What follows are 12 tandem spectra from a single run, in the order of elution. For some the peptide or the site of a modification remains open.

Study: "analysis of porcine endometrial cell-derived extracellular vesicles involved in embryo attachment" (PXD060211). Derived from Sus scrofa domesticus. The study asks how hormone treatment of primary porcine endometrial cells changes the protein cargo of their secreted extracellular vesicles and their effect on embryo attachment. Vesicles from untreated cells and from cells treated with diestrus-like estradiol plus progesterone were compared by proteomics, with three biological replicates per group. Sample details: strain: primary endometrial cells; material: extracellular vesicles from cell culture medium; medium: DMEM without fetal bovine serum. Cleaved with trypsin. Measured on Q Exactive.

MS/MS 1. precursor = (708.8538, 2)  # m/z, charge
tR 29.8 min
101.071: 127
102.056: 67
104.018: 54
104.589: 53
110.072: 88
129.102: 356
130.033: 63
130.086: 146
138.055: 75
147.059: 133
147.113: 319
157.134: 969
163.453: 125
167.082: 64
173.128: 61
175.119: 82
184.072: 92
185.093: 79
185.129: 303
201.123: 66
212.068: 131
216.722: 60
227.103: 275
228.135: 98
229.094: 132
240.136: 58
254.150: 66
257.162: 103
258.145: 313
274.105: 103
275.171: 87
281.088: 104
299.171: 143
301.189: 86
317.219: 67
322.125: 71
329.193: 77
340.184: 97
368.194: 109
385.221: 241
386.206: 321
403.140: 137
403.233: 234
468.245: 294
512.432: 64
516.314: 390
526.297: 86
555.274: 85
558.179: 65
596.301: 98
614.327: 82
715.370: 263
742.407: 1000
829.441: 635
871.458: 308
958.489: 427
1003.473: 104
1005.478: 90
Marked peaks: 101.071 [immonium Q] | 102.056 [immonium E] | 129.102 [y1-H2O] | 130.086 [y1-NH3] | 147.113 [y1] | 157.134 [a2] | 167.082 [SP-H2O internal] | 185.093 [SP internal] | 185.129 [b2] | 227.103 [PE internal] | 228.135 [LN internal] | 229.094 [NN internal] | 257.162 [y2-H2O] | 258.145 [y2-NH3] | 275.171 [y2] | 299.171 [b3] | 340.184 [PEL internal] | 385.221 [y3-H2O] | 386.206 [y3-NH3] | 403.140 [NNC[+71.0371] internal] | 403.233 [y3] | 468.245 [PELQ internal] | 516.314 [y4] | 596.301 [PELQQ internal] | 742.407 [y6] | 829.441 [y7]
Match: ALNNC[+71.0371]SPELQQK picked at isotope +1, probability 0.90

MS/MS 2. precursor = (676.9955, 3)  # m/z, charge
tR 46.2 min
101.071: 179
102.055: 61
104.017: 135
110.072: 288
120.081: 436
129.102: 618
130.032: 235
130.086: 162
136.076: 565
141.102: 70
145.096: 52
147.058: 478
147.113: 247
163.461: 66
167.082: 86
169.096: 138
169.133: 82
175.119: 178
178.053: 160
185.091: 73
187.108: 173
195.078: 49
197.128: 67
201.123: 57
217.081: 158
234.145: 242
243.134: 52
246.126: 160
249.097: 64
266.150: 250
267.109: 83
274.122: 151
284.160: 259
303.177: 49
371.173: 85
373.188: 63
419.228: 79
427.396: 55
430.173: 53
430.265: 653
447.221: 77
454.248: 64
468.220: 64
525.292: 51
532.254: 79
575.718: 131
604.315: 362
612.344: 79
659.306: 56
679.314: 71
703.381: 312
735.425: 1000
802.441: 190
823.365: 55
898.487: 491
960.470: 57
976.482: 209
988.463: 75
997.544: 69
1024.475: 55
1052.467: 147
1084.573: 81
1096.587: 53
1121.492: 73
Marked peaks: 102.055 [immonium E] | 120.081 [b2-NH3^2+] | 129.102 [y1-H2O] | 130.086 [y1-NH3] | 147.113 [y1] | 234.145 [y2] | 266.150 [PVS-H2O internal] | 284.160 [PVS internal] | 371.173 [VC[+71.0371]P internal] | 373.188 [C[+71.0371]VV internal] | 430.265 [y4] | 532.254 [b4] | 604.315 [y5] | 679.314 [b5] | 703.381 [y6] | 802.441 [y7] | 823.365 [b7] | 976.482 [y8] | 1052.467 [b10]
Match: VREM[+15.9949]FGSGTAC[+71.0371]VVC[+71.0371]PVSK picked at isotope +1, probability 0.90

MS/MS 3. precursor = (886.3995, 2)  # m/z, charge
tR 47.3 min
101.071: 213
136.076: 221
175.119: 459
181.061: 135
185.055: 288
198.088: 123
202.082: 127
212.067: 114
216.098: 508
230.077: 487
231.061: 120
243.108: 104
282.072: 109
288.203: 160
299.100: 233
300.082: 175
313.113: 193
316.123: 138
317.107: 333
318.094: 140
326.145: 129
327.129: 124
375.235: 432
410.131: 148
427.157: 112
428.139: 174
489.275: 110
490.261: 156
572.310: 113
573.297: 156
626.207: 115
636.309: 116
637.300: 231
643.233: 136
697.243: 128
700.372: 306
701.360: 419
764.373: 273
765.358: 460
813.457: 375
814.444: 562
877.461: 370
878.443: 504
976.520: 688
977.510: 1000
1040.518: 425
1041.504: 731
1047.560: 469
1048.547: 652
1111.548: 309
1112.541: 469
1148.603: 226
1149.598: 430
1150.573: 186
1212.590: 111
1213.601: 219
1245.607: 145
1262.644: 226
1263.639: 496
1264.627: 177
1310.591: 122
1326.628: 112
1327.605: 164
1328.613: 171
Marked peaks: 101.071 [immonium Q] | 136.076 [immonium Y] | 175.119 [y1] | 202.082 [a2] | 212.067 [b2-H2O] | 230.077 [b2] | 288.203 [y2] | 299.100 [b3-H2O] | 300.082 [b3-NH3] | 317.107 [b3] | 375.235 [y3] | 427.157 [b4-H2O] | 428.139 [b4-NH3] | 490.261 [y4] | 573.297 [y5-CH4SO] | 637.300 [y5] | 643.233 [b6-NH3] | 701.360 [y6-CH4SO] | 765.358 [y6] | 814.444 [y7-CH4SO] | 878.443 [y7] | 977.510 [y8-CH4SO] | 1041.504 [y8] | 1048.547 [y9-CH4SO] | 1112.541 [y9] | 1149.598 [y10-CH4SO] | 1213.601 [y10] | 1263.639 [y11-CH4SO] | 1310.591 [y11-NH3]
Match: DNSQNTAYLQM(+15.99)N(+0.98)SLR, probability 0.75; or DNSENTAYLQM(+15.99)NSLR, probability 0.20

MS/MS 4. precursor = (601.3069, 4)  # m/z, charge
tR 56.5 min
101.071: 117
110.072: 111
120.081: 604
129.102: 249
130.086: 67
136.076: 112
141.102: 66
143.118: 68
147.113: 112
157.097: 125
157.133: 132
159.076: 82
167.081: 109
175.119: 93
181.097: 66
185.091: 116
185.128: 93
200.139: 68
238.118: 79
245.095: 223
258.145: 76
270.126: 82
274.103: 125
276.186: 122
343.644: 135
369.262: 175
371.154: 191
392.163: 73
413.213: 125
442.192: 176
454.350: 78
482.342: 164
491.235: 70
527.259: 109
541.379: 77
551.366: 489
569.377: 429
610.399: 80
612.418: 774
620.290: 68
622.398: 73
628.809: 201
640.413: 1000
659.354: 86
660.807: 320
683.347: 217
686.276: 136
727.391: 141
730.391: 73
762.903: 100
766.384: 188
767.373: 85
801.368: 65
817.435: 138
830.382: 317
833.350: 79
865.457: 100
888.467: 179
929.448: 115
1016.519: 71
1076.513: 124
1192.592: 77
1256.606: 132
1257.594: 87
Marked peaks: 110.072 [immonium H] | 120.081 [b2-NH3^2+] | 129.102 [y1-H2O] | 130.086 [y1-NH3] | 147.113 [y1] | 258.145 [y2-H2O] | 274.103 [SAD internal] | 276.186 [b5-H2O^2+] | 369.262 [b3] | 371.154 [PSAD internal] | 413.213 [y3] | 442.192 [PSADA internal] | 454.350 [a4] | 482.342 [b4] | 527.259 [y4] | 541.379 [a5] | 551.366 [b5-H2O] | 569.377 [b5] | 612.418 [a6] | 622.398 [b6-H2O] | 640.413 [b6] | 660.807 [y11^2+] | 929.448 [b18-NH3^2+]
Match: RVIISAPSADAPMFVMGMNHEK picked at isotope +1, probability 0.90

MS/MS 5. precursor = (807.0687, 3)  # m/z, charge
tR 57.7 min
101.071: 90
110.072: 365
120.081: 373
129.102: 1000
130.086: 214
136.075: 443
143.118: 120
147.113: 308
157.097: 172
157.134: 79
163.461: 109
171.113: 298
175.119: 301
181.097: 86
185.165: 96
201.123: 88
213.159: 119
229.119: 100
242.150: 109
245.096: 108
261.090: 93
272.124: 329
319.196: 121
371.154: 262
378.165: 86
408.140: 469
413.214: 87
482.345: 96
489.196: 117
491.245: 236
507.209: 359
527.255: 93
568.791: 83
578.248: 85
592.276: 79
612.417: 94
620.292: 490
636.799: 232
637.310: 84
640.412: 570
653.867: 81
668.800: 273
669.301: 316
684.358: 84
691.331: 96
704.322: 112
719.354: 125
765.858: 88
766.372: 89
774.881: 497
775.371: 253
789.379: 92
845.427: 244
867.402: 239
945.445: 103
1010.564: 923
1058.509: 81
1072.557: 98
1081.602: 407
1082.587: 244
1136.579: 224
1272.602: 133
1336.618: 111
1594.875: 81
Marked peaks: 110.072 [immonium H] | 120.081 [b2-NH3^2+] | 129.102 [y1-H2O] | 130.086 [y1-NH3] | 147.113 [y1] | 371.154 [PSAD internal] | 413.214 [y3] | 482.345 [b4] | 527.255 [y4] | 612.417 [a6] | 636.799 [y11-CH4SO^2+] | 640.412 [b6] | 668.800 [y11^2+] | 669.301 [y11^2+ isotope] | 704.322 [y12^2+] | 1010.564 [b10] | 1081.602 [b11]
Match: RVIISAPSADAPM(+15.99)FVMGMNHEK picked at isotope +2, probability 0.50; or RVIISAPSADAPMFVM(+15.99)GMNHEK picked at isotope +2, probability 0.25; or RVIISAPSADAPMFVMGM(+15.99)NHEK picked at isotope +2, probability 0.10

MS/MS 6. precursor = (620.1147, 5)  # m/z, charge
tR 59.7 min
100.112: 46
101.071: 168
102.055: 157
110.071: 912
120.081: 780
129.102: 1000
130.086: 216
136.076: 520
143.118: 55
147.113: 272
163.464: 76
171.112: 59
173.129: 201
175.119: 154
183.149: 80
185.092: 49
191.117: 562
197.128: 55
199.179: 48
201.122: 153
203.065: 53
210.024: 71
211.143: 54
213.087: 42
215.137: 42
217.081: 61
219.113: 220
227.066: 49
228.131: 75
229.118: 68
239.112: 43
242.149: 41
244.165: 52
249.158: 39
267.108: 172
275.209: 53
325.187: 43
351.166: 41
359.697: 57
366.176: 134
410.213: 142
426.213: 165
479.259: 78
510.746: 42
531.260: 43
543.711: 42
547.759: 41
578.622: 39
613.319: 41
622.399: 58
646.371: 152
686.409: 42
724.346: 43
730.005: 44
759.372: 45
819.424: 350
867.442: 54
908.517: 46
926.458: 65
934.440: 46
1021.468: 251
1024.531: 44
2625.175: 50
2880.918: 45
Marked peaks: 102.055 [immonium E] | 110.071 [immonium H] | 129.102 [y1-H2O] | 130.086 [y1-NH3] | 136.076 [immonium Y] | 147.113 [y1] | 239.112 [a2] | 249.158 [y6^3+] | 267.108 [b2] | 275.209 [y2] | 359.697 [b6-H2O^2+] | 366.176 [b3] | 426.213 [b7^2+] | 479.259 [b4] | 578.622 [b15^3+] | 613.319 [y10^2+] | 646.371 [y5] | 730.005 [b19^3+] | 867.442 [b15^2+] | 908.517 [y7]
Match: HEVLKEN(+0.98)GVTHPIDYHTTDYVEEIKK picked at isotope +1, probability 0.90

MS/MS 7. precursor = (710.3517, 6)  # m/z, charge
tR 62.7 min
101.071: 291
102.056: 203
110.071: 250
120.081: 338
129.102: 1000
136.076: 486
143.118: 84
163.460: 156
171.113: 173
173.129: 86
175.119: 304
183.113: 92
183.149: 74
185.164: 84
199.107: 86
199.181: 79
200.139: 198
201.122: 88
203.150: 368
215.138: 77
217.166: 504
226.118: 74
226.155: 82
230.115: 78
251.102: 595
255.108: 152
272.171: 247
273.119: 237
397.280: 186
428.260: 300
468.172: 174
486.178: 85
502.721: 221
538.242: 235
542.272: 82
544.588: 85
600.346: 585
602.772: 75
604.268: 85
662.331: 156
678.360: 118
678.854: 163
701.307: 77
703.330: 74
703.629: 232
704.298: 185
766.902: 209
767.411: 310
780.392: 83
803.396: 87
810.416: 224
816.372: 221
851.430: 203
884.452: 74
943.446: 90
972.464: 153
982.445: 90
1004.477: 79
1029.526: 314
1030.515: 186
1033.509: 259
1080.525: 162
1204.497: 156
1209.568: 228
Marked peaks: none
Match: unknown

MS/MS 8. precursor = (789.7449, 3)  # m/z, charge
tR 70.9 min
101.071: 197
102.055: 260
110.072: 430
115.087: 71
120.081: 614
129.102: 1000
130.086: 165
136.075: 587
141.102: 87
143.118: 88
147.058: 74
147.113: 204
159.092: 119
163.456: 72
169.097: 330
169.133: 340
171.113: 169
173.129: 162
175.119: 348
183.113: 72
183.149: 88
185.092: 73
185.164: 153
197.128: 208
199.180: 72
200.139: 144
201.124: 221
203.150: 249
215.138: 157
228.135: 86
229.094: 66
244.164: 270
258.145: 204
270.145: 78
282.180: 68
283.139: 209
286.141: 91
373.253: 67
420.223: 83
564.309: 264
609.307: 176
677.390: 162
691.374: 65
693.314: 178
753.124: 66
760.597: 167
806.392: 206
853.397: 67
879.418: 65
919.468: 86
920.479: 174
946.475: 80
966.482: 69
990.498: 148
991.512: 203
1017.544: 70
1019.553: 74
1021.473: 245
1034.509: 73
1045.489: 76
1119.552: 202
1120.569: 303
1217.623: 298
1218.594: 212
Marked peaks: 101.071 [immonium Q] | 102.055 [immonium E] | 129.102 [y1-H2O] | 130.086 [y1-NH3] | 136.075 [immonium Y] | 141.102 [a2] | 147.113 [y1] | 169.097 [b2] | 244.164 [y2] | 258.145 [ASV internal] | 282.180 [PAI internal] | 283.139 [b3] | 564.309 [b6] | 609.307 [y11^2+] | 677.390 [b7] | 691.374 [y6] | 806.392 [y7] | 1034.509 [b11-NH3] | 1120.569 [y10] | 1217.623 [y11]
Match: PANPAILSEASVPVSQDGNLYPK, probability 0.90

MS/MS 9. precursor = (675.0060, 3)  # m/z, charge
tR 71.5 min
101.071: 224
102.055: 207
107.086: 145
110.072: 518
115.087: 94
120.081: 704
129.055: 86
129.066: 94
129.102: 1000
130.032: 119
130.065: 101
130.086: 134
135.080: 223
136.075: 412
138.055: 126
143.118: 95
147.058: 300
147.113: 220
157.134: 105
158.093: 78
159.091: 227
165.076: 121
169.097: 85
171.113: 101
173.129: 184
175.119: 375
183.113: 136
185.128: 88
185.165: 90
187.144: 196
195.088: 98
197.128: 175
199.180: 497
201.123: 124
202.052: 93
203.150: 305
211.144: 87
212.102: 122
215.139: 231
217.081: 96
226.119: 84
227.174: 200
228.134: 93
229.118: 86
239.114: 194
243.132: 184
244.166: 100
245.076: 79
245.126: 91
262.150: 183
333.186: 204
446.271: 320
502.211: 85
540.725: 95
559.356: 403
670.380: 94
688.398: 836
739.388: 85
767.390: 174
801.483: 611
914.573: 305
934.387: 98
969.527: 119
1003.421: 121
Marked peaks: 102.055 [immonium E] | 158.093 [y1-NH3] | 175.119 [y1] | 229.118 [b5-H2O^2+] | 245.126 [y2-NH3] | 262.150 [y2] | 333.186 [y3] | 446.271 [y4] | 559.356 [y5] | 670.380 [y6-H2O] | 688.398 [y6] | 801.483 [y7] | 914.573 [y8] | 934.387 [b10]
Match: AM[+15.9949]KGAGTDEGC[+71.0371]LIEILASR picked at isotope +1, probability 0.90

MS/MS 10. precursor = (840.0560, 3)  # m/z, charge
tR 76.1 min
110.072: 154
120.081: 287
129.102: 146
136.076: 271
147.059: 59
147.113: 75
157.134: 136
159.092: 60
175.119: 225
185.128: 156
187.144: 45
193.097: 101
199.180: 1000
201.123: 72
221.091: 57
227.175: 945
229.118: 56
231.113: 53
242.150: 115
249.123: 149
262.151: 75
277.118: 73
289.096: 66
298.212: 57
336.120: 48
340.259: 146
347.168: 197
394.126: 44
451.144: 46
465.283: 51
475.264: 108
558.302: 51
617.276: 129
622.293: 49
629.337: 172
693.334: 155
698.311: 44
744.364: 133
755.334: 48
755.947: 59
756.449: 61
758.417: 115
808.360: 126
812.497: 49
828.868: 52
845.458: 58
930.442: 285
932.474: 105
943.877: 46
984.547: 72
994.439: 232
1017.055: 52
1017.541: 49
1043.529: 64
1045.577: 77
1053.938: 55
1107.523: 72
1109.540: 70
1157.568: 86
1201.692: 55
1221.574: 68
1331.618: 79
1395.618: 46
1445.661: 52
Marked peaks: 120.081 [immonium F] | 136.076 [immonium Y] | 157.134 [LA-CO internal] | 159.092 [immonium W] | 175.119 [y1] | 185.128 [LA internal] | 193.097 [GY-CO internal] | 199.180 [a2] | 221.091 [GY internal] | 227.175 [b2] | 242.150 [LAG internal] | 289.096 [NC[+71.0371] internal] | 298.212 [LLA internal] | 336.120 [GYD internal] | 340.259 [b3] | 347.168 [y3] | 394.126 [YDD internal] | 451.144 [GYDD internal] | 475.264 [y4] | 558.302 [y5-CH4SO] | 622.293 [y5] | 629.337 [y6-CH4SO] | 693.334 [y6] | 698.311 [y11^2+] | 744.364 [y7-CH4SO] | 755.334 [y12^2+] | 808.360 [y7] | 828.868 [y13^2+] | 930.442 [y8-CH4SO] | 994.439 [y8] | 1043.529 [y9-CH4SO] | 1053.938 [y17^2+] | 1107.523 [y9] | 1157.568 [y10-CH4SO] | 1221.574 [y10] | 1331.618 [y11-CH4SO] | 1395.618 [y11] | 1445.661 [y12-CH4SO]
Match: LLLAGYDDFNC[+71.0371]NIWDAM[+15.9949]KGDR picked at isotope +1, probability 0.90

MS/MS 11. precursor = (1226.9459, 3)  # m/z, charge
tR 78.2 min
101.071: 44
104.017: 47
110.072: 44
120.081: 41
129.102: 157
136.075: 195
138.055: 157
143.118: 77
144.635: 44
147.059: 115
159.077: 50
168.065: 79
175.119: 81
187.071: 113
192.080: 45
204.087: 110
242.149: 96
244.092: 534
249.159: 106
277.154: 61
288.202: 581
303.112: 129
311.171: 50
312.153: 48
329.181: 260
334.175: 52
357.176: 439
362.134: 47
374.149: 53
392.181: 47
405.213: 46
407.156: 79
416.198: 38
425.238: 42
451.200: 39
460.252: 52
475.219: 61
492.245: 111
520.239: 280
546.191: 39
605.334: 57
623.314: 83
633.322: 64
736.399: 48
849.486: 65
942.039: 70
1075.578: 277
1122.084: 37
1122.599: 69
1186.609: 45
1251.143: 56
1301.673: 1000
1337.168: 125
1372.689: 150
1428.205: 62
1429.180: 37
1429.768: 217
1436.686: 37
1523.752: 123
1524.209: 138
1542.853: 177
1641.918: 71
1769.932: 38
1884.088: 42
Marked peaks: 101.071 [immonium Q] | 136.075 [immonium Y] | 159.077 [a2] | 175.119 [y1] | 187.071 [b2] | 242.149 [LQ internal] | 244.092 [b3] | 249.159 [IY-CO internal] | 277.154 [IY internal] | 288.202 [y2] | 303.112 [C[+71.0371]Q internal] | 329.181 [a4] | 334.175 [GIY internal] | 357.176 [b4] | 374.149 [C[+71.0371]QA internal] | 405.213 [AGIY internal] | 416.198 [IC[+71.0371]Q internal] | 451.200 [YIC[+71.0371] internal] | 460.252 [y4] | 492.245 [a5] | 520.239 [b5] | 623.314 [y5] | 633.322 [b6] | 736.399 [y6] | 849.486 [y7] | 942.039 [y16^2+] | 1075.578 [y9] | 1186.609 [y21^2+] | 1251.143 [y22^2+] | 1301.673 [y11] | 1337.168 [y24^2+] | 1372.689 [y25^2+] | 1428.205 [y26-NH3^2+] | 1429.768 [y12] | 1542.853 [y13] | 1641.918 [y14]
Match: DAGIYIC[+71.0371]QAGDEESSADLQVLKPEPELIYGDLR, probability 0.90

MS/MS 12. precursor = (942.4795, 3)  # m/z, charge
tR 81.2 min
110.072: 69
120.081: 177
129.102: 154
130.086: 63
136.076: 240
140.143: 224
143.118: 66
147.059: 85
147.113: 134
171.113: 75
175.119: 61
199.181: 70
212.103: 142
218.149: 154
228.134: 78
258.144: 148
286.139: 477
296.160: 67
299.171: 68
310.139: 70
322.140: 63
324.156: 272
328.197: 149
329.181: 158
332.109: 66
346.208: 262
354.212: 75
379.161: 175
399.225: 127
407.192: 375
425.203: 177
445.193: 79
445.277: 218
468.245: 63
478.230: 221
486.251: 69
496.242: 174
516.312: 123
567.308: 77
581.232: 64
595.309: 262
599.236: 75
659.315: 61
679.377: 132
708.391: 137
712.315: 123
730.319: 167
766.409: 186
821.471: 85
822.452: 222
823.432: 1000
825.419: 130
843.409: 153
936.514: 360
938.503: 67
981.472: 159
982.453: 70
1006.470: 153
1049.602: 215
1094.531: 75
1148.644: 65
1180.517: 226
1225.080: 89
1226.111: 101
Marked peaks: 129.102 [y1-H2O] | 130.086 [y1-NH3] | 136.076 [immonium Y] | 143.118 [GI-CO internal] | 147.113 [y1] | 171.113 [GI internal] | 218.149 [y2] | 228.134 [VQ internal] | 258.144 [a3] | 286.139 [b3] | 299.171 [AVQ internal] | 322.140 [SYA internal] | 324.156 [PPE internal] | 328.197 [y3-H2O] | 329.181 [y3-NH3] | 332.109 [SDE internal] | 346.208 [y3] | 379.161 [GSYA internal] | 399.225 [b4] | 425.203 [PPET internal] | 445.193 [LSDE internal] | 445.277 [y4] | 468.245 [b5-H2O] | 486.251 [b5] | 496.242 [PPETA internal] | 516.312 [y5] | 595.309 [PPETAV internal] | 679.377 [y6] | 712.315 [b7-H2O] | 730.319 [b7] | 766.409 [y7] | 822.452 [y16^2+] | 823.432 [y8] | 843.409 [b8] | 936.514 [y9] | 1006.470 [b9] | 1049.602 [y10] | 1180.517 [b10]
Match: DGILSDEIYC[+71.0371]PPETAVLLGSYAVQAK picked at isotope +2, probability 0.90